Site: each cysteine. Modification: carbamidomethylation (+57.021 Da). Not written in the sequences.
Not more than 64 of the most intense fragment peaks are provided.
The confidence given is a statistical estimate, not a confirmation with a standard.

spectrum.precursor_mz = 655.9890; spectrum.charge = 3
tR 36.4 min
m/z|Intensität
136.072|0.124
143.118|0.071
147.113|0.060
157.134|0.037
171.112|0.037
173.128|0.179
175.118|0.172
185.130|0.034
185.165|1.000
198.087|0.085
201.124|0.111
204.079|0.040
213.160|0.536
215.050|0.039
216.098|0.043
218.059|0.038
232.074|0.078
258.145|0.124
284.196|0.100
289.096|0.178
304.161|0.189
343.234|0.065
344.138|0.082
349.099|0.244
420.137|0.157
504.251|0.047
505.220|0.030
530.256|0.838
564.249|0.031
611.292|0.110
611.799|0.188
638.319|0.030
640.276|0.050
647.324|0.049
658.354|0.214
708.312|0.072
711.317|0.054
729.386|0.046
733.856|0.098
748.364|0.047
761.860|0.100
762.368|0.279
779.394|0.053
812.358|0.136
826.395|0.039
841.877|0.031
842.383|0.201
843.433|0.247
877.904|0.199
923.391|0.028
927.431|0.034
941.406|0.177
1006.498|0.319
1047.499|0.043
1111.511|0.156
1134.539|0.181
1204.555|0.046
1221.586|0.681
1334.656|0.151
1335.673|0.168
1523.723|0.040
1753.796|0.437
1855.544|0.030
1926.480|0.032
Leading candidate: IVACGMISQYNAKPEER
Certainty: high, 99%
PTMs: only the fixed ones
Monoisotopic mass: 1964.9448 Da
Error: +0.2 ppm
Bonds covered: 13 of 16
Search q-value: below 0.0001
Organism: Sordaria macrospora
Order not fixed by the main ion series: I1-V2, G5-M6, P14-E15
Explained peaks: y1 at 175.12, y2 at 304.16, y4 at 530.26, y5 at 658.35, y6 at 729.39, y7 at 843.43, y8 at 1006.50, y9 at 1134.54, y10 at 1221.59, y10²⁺ at 611.29, y11 at 1334.66, y13²⁺ at 761.86, y14²⁺ at 841.88, y15 at 1753.80, b2 at 213.16, b3 at 284.20, y7-NH3 at 826.40, y10-NH3 at 1204.56, a2 at 185.17, int(VA-CO) at 143.12, int(VA) at 171.11, int(IS-CO) at 173.13, int(SQ-H2O) at 198.09, int(IS) at 201.12, int(AC-CO) at 204.08, int(SQ) at 216.10, int(CG) at 218.06, int(AC) at 232.07, int(ACG) at 289.10, int(CGM) at 349.10, int(ACGM) at 420.14

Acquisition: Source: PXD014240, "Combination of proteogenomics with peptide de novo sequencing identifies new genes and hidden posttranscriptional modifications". The sample was taken from Sordaria macrospora. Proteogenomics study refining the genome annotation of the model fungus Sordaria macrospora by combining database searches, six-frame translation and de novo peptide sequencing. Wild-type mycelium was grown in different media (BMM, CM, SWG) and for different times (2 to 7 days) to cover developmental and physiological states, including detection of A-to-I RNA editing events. Proteolysis: trypsin.